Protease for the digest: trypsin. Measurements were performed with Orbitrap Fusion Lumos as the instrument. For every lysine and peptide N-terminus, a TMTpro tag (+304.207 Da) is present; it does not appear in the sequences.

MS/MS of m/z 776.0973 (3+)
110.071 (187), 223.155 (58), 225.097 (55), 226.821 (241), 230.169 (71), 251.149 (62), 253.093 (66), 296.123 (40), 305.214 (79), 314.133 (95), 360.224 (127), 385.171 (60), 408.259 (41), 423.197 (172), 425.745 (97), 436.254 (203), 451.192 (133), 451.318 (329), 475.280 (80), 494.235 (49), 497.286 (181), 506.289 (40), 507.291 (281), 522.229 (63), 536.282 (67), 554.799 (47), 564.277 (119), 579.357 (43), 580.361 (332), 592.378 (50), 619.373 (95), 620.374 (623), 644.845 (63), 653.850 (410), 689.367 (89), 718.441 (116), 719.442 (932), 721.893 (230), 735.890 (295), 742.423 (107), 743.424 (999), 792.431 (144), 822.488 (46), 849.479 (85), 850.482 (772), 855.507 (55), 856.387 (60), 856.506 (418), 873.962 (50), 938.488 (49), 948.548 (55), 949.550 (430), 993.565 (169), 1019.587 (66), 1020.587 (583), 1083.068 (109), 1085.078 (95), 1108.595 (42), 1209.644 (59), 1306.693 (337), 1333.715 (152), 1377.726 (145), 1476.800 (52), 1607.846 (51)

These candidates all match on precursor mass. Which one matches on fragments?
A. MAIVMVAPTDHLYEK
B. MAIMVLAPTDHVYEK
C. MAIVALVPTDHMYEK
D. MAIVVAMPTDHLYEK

The answer is A. Compare the matched b and y ions: 27 for A, 11 for B, 11 for C and 22 for D.

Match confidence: 0.99
Annotation:
Imm-H	110.071
internal HL-CO	223.155
internal DH-CO	225.097
internal HL	251.149
internal DH	253.093
internal PTD-H2O	296.123
tag ion	305.214
internal PTD	314.133
internal APTD	385.171
a1	408.259
b1	436.254
internal PTDH	451.192
y1	451.318
y5(2+)	497.286
b2	507.291
y6(2+)	554.799
internal PTDHL	564.277
y2	580.361
a3	592.378
b3	620.374
y8-H2O(2+)	644.845
y8(2+)	653.850
y9(2+)	689.367
b4	719.442
b11(2+)	735.890
y3	743.424
b12(2+)	792.431
a5	822.488
b5	850.482
y4	856.506
b13(2+)	873.962
b14(2+)	938.488
b6	949.550
y5	993.565
b7	1020.587
y6	1108.595
y7	1209.644
y8	1306.693
b10	1333.715
y9	1377.726
y10	1476.800
y11	1607.846